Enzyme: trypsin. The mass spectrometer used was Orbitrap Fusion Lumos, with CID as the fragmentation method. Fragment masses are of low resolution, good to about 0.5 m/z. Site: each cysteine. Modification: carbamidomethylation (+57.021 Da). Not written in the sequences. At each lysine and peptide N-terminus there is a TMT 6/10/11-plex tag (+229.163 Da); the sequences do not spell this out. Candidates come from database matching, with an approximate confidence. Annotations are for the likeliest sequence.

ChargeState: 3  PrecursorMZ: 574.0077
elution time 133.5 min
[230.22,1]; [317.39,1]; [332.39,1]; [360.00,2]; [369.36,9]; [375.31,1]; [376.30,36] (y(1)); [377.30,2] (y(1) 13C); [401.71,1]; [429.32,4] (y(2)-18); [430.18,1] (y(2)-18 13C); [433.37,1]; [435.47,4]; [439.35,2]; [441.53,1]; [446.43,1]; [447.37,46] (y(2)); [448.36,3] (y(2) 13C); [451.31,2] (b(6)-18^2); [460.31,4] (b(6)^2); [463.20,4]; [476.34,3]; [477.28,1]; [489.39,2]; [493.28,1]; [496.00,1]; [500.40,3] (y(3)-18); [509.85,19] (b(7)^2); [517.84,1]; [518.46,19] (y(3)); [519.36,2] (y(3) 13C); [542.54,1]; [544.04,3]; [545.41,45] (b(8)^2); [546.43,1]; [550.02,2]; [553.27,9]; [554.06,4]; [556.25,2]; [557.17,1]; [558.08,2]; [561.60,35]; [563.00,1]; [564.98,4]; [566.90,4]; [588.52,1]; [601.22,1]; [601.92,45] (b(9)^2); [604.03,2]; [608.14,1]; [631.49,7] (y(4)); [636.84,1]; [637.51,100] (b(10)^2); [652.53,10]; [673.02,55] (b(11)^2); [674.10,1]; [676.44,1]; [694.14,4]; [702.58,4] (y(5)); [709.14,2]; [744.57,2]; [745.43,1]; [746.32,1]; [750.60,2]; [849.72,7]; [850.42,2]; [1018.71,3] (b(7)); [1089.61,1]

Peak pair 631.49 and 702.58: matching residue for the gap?
A gap of 71.09 fits alanine (A), residue mass 71.04.

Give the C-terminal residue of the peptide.
K = lysine.

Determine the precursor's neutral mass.
Subtract 1.00728 from the m/z and multiply the result by 3: 1719.001 Da.

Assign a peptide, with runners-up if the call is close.
DTNVM(ox)LVALAAK (almost certain, 99%)

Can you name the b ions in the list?
b6, b7, b8, b9, b10 and b11.

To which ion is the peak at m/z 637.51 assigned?
The annotation at m/z 637.51 is b(10)^2, which stands for the first 10 residues (DTNVMLVALA), charge 2+.

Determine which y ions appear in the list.
y1, y2, y3, y4 and y5.

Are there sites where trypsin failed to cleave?
There are none.